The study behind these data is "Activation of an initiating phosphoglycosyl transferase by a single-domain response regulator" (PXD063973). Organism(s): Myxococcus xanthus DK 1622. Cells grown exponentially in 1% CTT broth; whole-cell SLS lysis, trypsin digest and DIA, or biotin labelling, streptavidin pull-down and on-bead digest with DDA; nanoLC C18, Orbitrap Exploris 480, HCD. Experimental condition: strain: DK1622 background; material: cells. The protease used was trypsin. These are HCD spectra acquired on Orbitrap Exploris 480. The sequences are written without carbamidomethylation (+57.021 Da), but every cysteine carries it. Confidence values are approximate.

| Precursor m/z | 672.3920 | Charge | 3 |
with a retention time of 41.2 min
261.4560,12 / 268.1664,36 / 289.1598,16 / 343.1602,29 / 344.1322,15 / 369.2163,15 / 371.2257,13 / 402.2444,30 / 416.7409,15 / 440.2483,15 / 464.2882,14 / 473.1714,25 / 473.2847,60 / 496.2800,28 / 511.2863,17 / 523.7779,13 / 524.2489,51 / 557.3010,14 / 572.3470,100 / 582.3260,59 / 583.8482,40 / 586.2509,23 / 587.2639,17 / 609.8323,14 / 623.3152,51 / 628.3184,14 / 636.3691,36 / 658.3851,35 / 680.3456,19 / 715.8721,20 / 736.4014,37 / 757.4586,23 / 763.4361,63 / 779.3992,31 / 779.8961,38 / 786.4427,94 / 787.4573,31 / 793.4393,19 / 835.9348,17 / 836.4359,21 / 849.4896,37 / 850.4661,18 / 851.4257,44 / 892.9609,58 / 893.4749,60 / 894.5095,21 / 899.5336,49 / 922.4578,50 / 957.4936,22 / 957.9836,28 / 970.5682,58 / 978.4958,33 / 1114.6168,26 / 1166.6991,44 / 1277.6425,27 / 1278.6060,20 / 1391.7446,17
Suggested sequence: AAAPTGIPGLPVALDVVALNR
Match probability: 0.99
Not ruled out: nothing close
Modified residues: none
Error: -1.7 ppm
Backbone bonds with an ion: 10 of 20
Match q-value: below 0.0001
Taxon: Myxococcus xanthus
Precursor neutral mass: 2014.154 Da
Stretches of unproven order: A1-I7, P8-G9, P11-V12, D15-V16, N20-R21
Labelled peaks:
268.1664: int(GIP)
289.1598: y2
369.2163: int(PTGI)
402.2444: y3
464.2882: int(PGLPV)
473.2847: y4
496.2800: int(PVALD)
572.3470: y5
582.3260: b7
583.8482: y11(2+)
736.4014: b9
786.4427: y7
849.4896: b10
899.5336: y8
970.5682: y9
1166.6991: y11